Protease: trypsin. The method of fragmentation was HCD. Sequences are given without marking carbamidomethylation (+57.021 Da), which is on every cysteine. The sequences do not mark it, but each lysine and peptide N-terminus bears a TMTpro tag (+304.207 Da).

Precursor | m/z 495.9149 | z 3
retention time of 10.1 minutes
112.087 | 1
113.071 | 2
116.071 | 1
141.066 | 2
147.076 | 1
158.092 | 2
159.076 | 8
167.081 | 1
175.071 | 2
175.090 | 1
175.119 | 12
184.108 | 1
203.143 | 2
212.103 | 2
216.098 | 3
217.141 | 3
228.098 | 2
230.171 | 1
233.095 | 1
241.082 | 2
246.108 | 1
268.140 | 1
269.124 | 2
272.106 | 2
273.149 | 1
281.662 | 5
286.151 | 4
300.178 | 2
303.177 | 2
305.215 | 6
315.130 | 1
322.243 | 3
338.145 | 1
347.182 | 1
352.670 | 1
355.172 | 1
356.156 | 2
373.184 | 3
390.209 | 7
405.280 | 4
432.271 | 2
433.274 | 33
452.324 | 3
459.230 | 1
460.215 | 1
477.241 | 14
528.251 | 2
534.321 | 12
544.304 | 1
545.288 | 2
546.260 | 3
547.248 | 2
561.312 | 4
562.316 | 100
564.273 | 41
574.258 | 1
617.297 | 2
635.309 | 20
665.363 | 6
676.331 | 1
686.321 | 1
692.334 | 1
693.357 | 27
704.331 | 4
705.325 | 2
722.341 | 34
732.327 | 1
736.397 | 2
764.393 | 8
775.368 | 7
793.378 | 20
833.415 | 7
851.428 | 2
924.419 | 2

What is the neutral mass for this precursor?
By the relation M = (m/z − 1.00728) × 3, M is 1484.723 Da.

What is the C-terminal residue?
The residue is arginine (R).

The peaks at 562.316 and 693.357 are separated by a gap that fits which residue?
The two peaks differ by 131.041; this matches methionine (M), residue mass 131.040.

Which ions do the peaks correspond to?
m/z 175.119: y1+
m/z 303.177: y2+
m/z 390.209: y3+
m/z 477.241: y4+
m/z 564.273: y5+
m/z 635.309: y6+
m/z 722.341: y7+
m/z 793.378: y8+
m/z 924.419: y9+
m/z 433.274: b1+
m/z 562.316: b2+
m/z 693.357: b3+
m/z 764.393: b4+
m/z 851.428: b5+
m/z 158.092: y1-NH3+
m/z 286.151: y2-NH3+
m/z 373.184: y3-NH3+
m/z 459.230: y4-H2O+
m/z 460.215: y4-NH3+
m/z 546.260: y5-H2O+
m/z 547.248: y5-NH3+
m/z 617.297: y6-H2O+
m/z 704.331: y7-H2O+
m/z 352.670: y7-H2O++
m/z 775.368: y8-H2O+
m/z 544.304: b2-H2O+
m/z 545.288: b2-NH3+
m/z 676.331: b3-NH3+
m/z 833.415: b5-H2O+
m/z 405.280: a1+
m/z 534.321: a2+
m/z 665.363: a3+
m/z 736.397: a4+
m/z 141.066: int AS-H2O
m/z 147.076: int SS-CO
m/z 159.076: int AS
m/z 175.071: int SS
m/z 216.098: int SQ
m/z 228.098: int SAS-H2O
m/z 246.108: int SAS
m/z 112.087: imm. R-NH3
m/z 305.215: cleaved tag

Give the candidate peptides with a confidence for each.
1) QEMASASSSQR	0.99